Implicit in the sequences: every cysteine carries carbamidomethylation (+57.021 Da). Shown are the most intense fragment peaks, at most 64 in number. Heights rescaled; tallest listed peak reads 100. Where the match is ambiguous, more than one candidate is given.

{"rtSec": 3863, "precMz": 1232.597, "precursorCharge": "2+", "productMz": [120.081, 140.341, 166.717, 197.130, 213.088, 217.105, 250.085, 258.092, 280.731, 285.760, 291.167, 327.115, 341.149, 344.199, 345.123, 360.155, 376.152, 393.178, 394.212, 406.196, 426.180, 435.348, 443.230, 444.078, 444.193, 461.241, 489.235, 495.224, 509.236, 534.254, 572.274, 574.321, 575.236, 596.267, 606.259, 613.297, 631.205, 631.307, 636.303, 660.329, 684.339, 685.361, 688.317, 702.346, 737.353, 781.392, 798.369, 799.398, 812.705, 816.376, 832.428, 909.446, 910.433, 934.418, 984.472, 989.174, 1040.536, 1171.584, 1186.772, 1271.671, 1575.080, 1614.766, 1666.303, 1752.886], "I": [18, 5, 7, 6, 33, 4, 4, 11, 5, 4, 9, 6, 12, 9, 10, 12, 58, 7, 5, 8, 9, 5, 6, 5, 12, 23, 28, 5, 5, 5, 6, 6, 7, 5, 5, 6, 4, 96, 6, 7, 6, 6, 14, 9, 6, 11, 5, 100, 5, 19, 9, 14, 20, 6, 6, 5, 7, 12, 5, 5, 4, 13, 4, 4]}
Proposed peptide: LTFPDYLPCSVMLQPAPQDSGK
Confidence: fairly confident
Modifications: only the fixed ones
Chemical formula: C110H170N26O34S2
Calculated monoisotopic mass: 2463.1814 Da
Backbone bonds with an ion: 10 of 21
Protein: S-arrestin (SAG, P10523)
Precursor neutral mass: 2463.179 Da
Order not shown by the fragments: L1-Y6, P8-V11, L13-Q14, S20-K22
Peak identities: 120.081 immonium F, 197.130 b2-H2O, 213.088 internal PD, 258.092 internal PC, 291.167 y3, 327.115 internal PCS-H2O, 341.149 internal PQD, 344.199 b3-H2O, 345.123 internal PCS, 360.155 internal FPD, 376.152 internal PDY, 394.212 internal QPAP, 406.196 y4, 444.193 internal PCSV, 489.235 internal PDYL, 509.236 internal PAPQD, 534.254 y5, 575.236 internal PCSVM, 596.267 internal PAPQDS, 613.297 y6-H2O, 631.307 y6, 684.339 y7-H2O, 688.317 internal PCSVML, 702.346 y7, 737.353 b6, 781.392 y8-H2O, 799.398 y8, 832.428 b7-H2O, 909.446 y9-H2O, 910.433 y9-NH3, 1040.536 y10, 1171.584 y11, 1614.766 y15

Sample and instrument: The sample was obtained from Homo sapiens. Conditions of this sample: clinical group: histologically normal; time: adult; material: retina; extract: SDS-PAGE gel protein fractionation; method: gel fractionation, LTQ Orbitrap Velos; fraction: 14. Ions fragmented via HCD.